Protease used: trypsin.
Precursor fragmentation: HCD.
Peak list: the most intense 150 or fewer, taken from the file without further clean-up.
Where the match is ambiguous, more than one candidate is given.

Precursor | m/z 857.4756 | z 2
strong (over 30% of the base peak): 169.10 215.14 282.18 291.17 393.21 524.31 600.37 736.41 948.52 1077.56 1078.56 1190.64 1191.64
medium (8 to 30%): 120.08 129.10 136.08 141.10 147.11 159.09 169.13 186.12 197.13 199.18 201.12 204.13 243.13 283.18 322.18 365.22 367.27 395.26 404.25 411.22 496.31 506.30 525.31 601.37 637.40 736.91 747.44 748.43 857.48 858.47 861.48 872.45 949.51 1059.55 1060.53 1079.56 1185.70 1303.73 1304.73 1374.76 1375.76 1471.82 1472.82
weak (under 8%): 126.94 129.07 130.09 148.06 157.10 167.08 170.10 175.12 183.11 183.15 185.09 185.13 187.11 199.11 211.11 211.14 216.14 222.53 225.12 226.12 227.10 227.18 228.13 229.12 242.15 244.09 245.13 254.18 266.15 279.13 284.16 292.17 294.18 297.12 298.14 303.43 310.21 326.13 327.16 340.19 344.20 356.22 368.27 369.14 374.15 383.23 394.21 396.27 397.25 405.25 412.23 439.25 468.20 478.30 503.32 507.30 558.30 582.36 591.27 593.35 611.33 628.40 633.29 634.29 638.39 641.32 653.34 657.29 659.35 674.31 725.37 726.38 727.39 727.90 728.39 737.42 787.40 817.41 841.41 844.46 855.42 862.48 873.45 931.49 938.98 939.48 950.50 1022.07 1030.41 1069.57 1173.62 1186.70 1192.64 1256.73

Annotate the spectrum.
- 147.11: y1 +K
- 204.13: y2 +G
- 291.17: y3 +S
- 404.25: y4 +L
- 503.32: y5 +V
- 600.37: y6 +P
- 747.44: y7 +F
- 861.48: y8 +N
- 948.52: y9 +S
- 1077.56: y10 +E
- 1190.64: y11 +I
- 1303.73: y12 +L
- 1374.76: y13 +A
- 1471.82: y14 +P
- 736.41: y14++
- 243.13: b2 +EL
- 340.19: b3 +P
- 411.22: b4 +A
- 524.31: b5 +L
- 637.40: b6 +I
- 129.10: y1-H2O
- 130.09: y1-NH3
- 186.12: y2-H2O
- 187.11: y2-NH3
- 582.36: y6-H2O
- 844.46: y8-NH3
- 931.49: y9-NH3
- 1059.55: y10-H2O
- 1060.53: y10-NH3
- 1173.62: y11-NH3
- 727.90: y14-NH3++
- 225.12: b2-H2O
- 322.18: b3-H2O
- 393.21: b4-H2O
- 506.30: b5-H2O
- 215.14: a2
- 383.23: a4
- 496.31: a5
- 857.48: prec++
- 141.10: internal PA-CO
- 169.10: internal PA
- 169.13: internal PV-CO
- 183.11: internal LS-H2O
- 183.15: internal LP-CO
- 185.13: internal AL
- 197.13: internal PV
- 199.18: internal LI-CO
- 201.12: internal LS
- 211.14: internal LP
- 227.18: internal LI
- 245.13: internal FP
- 282.18: internal LPA
- 310.21: internal PVL
- 344.20: internal FPV
- 356.22: internal LIE
- 395.26: internal LPAL
- 397.25: internal PVLS
- 120.08: F immonium
- 170.10: internal PA M+1
- 216.14: a2 M+1
- 283.18: internal LPA M+1
- 292.17: y3 M+1
- 394.21: b4-H2O M+1
- 396.27: internal LPAL M+1
- 405.25: y4 M+1
- 412.23: b4 M+1
- 507.30: b5-H2O M+1
- 525.31: b5 M+1
- 601.37: y6 M+1
- 638.39: b6 M+1
- 728.39: y14-NH3++ M+1
- 736.91: y14++ M+1
- 737.42: y14++ M+2
- 862.48: y8 M+1
- 949.51: y9 M+1
- 1078.56: y10 M+1
- 1079.56: y10 M+2
- 1191.64: y11 M+1
- 1192.64: y11 M+2
- 1304.73: y12 M+1
- 1375.76: y13 M+1
- 1472.82: y14 M+1

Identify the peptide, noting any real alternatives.
1. ELPALIESNFPVLSGK	99%

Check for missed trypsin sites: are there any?
No.